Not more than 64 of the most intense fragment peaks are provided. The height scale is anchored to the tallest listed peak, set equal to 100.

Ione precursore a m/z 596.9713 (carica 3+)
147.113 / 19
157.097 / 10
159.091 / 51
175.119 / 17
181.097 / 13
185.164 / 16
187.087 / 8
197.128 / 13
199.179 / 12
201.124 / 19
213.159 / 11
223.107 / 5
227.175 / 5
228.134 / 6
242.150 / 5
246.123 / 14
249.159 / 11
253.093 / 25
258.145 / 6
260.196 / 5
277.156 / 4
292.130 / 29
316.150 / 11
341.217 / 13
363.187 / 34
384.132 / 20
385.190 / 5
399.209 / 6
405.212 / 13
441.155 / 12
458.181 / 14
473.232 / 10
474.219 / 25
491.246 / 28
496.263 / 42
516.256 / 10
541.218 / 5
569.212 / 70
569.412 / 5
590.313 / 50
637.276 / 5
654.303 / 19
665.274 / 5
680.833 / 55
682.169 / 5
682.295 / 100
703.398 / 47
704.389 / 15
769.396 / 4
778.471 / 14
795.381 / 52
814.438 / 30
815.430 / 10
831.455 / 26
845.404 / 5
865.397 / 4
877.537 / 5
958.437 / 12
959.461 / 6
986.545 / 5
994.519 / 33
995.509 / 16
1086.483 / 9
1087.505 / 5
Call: DHMGQLLYQLVQSEK
Conf.: 99%
Mods: none; Formula: C78H125N21O25S; Calculated monoisotopic mass: 1787.8876 Da; Error: +2.5 ppm; Bond coverage: 12 of 14; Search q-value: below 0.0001; Protein match: Eukaryotic translation initiation factor 4 gamma 3 (EIF4G3, O43432); Protein positions: 1275-1289; Species: Homo sapiens; Stretches of unproven order: D1-H2, S13-E14
What each peak is:
147.113,y1
363.187,y3
491.246,y4
246.123,y4++
590.313,y5
703.398,y6
831.455,y7
994.519,y8
253.093,b2
384.132,b3
441.155,b4
569.212,b5
682.295,b6
795.381,b7
958.437,b8
258.145,y2-H2O
473.232,y4-H2O
474.219,y4-NH3
665.274,b6-NH3
541.218,a5
654.303,a6
185.164,int LV-CO
199.179,int LL-CO
213.159,int LV
227.175,int LL
228.134,int VQ
242.150,int QL
249.159,int LY-CO
277.156,int LY
292.130,int YQ
341.217,int QLV
405.212,int LYQ

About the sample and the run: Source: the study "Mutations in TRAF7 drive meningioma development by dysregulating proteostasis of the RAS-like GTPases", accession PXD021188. The origin of the sample is Homo sapiens. Sample details: material: primary meningeal cells; extract: tryptic digest, total proteome. Proteolytic enzyme: trypsin. Measured on Q Exactive HF.